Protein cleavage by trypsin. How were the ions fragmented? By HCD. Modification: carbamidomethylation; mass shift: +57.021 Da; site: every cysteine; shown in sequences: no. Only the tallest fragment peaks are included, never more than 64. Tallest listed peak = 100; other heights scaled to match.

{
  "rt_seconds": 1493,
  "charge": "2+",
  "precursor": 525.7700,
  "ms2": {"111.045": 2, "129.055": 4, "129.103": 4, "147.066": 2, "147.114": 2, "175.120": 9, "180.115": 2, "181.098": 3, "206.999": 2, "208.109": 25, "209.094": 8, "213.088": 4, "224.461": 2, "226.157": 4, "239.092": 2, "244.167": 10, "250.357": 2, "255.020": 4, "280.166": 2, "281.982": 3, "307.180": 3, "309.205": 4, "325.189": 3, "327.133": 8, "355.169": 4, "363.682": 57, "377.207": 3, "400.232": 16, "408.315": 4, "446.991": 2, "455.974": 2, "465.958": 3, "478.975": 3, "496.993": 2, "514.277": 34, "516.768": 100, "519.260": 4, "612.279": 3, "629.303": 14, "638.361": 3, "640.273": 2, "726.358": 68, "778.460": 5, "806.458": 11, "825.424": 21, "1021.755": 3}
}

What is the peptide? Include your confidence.
  QPVPDNPQR (confidence 0.90)

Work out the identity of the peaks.
y1 at 175.120, b2-H2O at 208.109, b2-NH3 at 209.094, int(PD) at 213.088, b3-H2O at 307.180, b3 at 325.189, int(PDN) at 327.133, y6-NH3++ at 355.169, y6++ at 363.682, y3 at 400.232, y4 at 514.277, p-H2O++ at 516.768, b5-H2O at 519.260, y5-NH3 at 612.279, y5 at 629.303, y6 at 726.358, y7 at 825.424

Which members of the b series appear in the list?
b3.

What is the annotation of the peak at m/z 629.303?
Assignment for m/z 629.303: y5, i.e. the last 5 residues (DNPQR), charge 1+.

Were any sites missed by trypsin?
Zero missed sites.

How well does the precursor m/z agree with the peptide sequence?
The error is 0.0 ppm relative to the theoretical m/z of 525.7700.